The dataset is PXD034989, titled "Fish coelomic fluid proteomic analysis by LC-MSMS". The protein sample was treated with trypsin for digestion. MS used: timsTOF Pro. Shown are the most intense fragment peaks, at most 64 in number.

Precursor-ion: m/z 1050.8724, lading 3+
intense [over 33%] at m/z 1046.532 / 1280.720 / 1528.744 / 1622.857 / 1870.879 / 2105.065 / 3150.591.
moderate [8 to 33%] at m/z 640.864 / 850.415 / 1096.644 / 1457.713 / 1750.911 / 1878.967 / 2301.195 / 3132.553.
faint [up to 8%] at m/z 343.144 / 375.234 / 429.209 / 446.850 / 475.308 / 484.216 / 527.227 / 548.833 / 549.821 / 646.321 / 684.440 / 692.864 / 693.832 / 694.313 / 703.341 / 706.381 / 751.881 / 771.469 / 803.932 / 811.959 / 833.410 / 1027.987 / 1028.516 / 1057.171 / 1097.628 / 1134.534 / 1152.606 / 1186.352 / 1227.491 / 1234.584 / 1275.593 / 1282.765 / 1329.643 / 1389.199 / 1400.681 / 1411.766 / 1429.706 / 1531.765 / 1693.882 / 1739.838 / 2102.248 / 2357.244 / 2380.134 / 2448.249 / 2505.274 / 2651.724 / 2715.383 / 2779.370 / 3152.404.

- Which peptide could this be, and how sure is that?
  KEVM(ox)AAGFPVPEGAGAPNMPSPDISPLVTVR 99%

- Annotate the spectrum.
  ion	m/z
int PNM	343.144
y3	375.234
int PNMPS	527.227
y12^2	640.864
b6	646.321
y6	684.440
b7	703.341
y13^2	706.381
y7	771.469
b8	850.415
b21^2	1027.987
b10-18	1028.516
b10	1046.532
y10	1096.644
y12	1280.720
b13	1329.643
y28-17^2	1389.199
b14	1400.681
y13	1411.766
a15	1429.706
b15	1457.713
b16	1528.744
y15	1622.857
y16	1693.882
b18	1739.838
y17	1750.911
b19	1870.879
y19	1878.967
y21	2105.065
y23	2301.195
b24	2380.134
y24	2448.249
y25	2505.274
prec	3150.591

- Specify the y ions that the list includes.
  y3, y6, y7, y10, y12, y13, y15, y16, y17, y19, y21, y23, y24 and y25.